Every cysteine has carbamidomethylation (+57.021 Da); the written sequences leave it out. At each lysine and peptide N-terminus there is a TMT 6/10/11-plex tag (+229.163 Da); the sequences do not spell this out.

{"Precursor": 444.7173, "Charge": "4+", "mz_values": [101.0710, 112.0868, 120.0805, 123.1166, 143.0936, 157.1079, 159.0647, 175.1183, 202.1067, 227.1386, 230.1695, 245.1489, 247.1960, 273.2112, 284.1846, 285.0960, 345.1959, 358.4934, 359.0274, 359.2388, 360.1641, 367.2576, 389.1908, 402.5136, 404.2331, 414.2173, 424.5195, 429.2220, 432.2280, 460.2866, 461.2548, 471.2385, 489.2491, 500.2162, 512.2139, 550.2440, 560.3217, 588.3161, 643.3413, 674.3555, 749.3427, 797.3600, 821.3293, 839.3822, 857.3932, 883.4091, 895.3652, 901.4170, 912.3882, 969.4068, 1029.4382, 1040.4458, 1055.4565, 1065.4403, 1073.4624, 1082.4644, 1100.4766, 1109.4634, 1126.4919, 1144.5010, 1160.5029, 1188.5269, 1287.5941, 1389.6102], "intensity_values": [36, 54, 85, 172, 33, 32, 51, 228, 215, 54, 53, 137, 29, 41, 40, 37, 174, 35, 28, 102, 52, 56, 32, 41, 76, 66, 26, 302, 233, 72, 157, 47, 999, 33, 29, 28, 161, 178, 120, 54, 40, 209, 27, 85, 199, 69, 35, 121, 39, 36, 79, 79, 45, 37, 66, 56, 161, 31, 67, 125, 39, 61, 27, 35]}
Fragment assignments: {"489.2491": "b3", "432.2280": "b2", "175.1183": "y1", "588.3161": "b4", "345.1959": "b1", "560.3217": "a4", "461.2548": "a3", "359.2388": "y3", "120.0805": "imm F", "404.2331": "a2", "460.2866": "y4", "414.2173": "b2-H2O", "112.0868": "imm R-NH3", "230.1695": "cleaved tag", "471.2385": "b3-H2O", "101.0710": "imm Q", "895.3652": "b7-H2O", "500.2162": "y8-NH3++", "157.1079": "y1-H2O", "550.2440": "y9-H2O++", "1287.5941": "y11"}
Ranking:
1) DSGVATDFQQTLAR plus a calcium ion in place of two protons (+37.947 Da), site not determined (good)

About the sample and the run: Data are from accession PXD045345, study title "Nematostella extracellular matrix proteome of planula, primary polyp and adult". The biological material was derived from Nematostella vectensis. Recorded for this sample: material: decellularized mesoglea (extracellular matrix). Protease used: trypsin. The spectra were recorded on Q Exactive.